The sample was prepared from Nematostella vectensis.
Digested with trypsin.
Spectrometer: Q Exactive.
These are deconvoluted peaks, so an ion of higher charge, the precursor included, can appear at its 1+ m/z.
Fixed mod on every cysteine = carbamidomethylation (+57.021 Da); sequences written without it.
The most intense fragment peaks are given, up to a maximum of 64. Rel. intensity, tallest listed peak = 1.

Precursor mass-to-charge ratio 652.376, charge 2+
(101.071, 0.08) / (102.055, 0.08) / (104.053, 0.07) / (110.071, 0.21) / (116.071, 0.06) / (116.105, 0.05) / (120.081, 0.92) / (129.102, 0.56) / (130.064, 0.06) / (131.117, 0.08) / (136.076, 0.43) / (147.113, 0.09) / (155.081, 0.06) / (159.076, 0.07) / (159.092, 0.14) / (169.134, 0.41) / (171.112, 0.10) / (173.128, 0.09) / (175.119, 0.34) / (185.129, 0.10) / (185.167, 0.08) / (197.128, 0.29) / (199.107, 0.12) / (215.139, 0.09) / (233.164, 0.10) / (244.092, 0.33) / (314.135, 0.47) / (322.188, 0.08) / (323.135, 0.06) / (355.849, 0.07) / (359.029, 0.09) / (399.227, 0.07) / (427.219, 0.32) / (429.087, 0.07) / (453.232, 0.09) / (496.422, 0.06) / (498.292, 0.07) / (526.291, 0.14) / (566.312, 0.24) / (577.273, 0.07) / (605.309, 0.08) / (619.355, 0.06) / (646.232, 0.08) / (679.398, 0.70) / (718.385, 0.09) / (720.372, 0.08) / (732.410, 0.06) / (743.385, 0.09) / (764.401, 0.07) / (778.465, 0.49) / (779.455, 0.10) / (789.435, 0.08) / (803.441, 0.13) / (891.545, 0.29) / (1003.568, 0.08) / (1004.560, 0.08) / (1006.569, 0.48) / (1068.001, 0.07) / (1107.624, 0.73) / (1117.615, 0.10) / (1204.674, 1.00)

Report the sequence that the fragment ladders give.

With a charge of 2+, the precursor at m/z 652.376 amounts to 1302.737 Da as a neutral molecule.

Start at 19.018 (water plus a proton) and follow the y series from the C-terminus:
y1 175.119: +156.101 = R
y2 322.188: +147.069 = F
y3 453.232: +131.044 = M
y4 566.312: +113.080 = L/I
y5 679.398: +113.086 = L/I
y6 778.465: +99.067 = V
y7 891.545: +113.080 = L/I
y8 1006.569: +115.024 = D
y9 1107.624: +101.055 = T
y10 1204.674: +97.050 = P
Final y -> MH+: 99.07 = V

Starting from a proton (1.007), the b series reads from the N-terminus:
b2 197.128: +196.121 = a gap (could be P + V, in either order)
b? 526.291: +329.163 = a gap, left open

The spectrum matches VPTDLVLLMFR, whose calculated mass is 1302.737 Da. The masses do not tell L from I, so that choice is not read from the ladders.

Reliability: 99%
Ions assigned: 104.053 [immonium M], 120.081 [immonium F], 169.134 [a2], 171.112 [internal PT-CO], 175.119 [y1], 197.128 [b2], 199.107 [internal PT], 314.135 [internal PTD], 322.188 [y2], 427.219 [internal PTDL], 453.232 [y3], 498.292 [a5], 526.291 [b5], 566.312 [y4], 679.398 [y5], 778.465 [y6], 891.545 [y7], 1006.569 [y8], 1107.624 [y9], 1204.674 [y10]